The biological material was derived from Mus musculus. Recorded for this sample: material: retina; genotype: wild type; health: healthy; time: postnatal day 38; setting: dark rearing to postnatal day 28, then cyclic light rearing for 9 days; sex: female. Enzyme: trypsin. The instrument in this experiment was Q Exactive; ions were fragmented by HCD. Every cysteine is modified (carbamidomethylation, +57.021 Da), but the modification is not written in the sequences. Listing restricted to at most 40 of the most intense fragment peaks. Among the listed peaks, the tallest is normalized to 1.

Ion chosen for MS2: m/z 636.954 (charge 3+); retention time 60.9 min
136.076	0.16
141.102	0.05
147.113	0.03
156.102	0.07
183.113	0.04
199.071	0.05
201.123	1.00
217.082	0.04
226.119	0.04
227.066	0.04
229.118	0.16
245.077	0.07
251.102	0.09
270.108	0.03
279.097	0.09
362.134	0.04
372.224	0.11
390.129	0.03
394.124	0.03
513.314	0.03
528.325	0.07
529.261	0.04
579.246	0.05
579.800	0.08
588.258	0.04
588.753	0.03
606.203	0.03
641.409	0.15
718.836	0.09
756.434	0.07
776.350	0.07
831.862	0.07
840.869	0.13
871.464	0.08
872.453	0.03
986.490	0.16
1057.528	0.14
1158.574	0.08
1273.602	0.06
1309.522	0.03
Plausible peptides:
1. DIEDYDTADDDLRPQK - firm
Elemental formula: C79H121N21O34; Intensity explained: 83%; Backbone bonds with an ion: 13 of 15; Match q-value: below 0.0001; Protein's organism: Mus musculus; Order not shown by the fragments: D1-I2, P14-Q15
Peak labels:
136.076	0.16 (immonium Y)
141.102	0.05 (n/a)
147.113	0.03 (y1)
156.102	0.07 (n/a)
183.113	0.04 (n/a)
199.071	0.05 (internal DT-H2O)
201.123	1.00 (a2)
217.082	0.04 (internal DT)
226.119	0.04 (internal PQ)
227.066	0.04 (internal ED-H2O)
229.118	0.16 (b2)
245.077	0.07 (internal ED)
251.102	0.09 (internal DY-CO)
270.108	0.03 (n/a)
279.097	0.09 (internal DY)
362.134	0.04 (n/a)
372.224	0.11 (y3)
390.129	0.03 (n/a)
394.124	0.03 (internal DYD)
513.314	0.03 (n/a)
528.325	0.07 (y4)
529.261	0.04 (n/a)
579.246	0.05 (n/a)
579.800	0.08 (n/a)
588.258	0.04 (n/a)
588.753	0.03 (n/a)
606.203	0.03 (n/a)
641.409	0.15 (y5)
718.836	0.09 (y12++)
756.434	0.07 (y6)
776.350	0.07 (y13++)
831.862	0.07 (y14-H2O++)
840.869	0.13 (y14++)
871.464	0.08 (y7)
872.453	0.03 (n/a)
986.490	0.16 (y8)
1057.528	0.14 (y9)
1158.574	0.08 (y10)
1273.602	0.06 (y11)
1309.522	0.03 (n/a)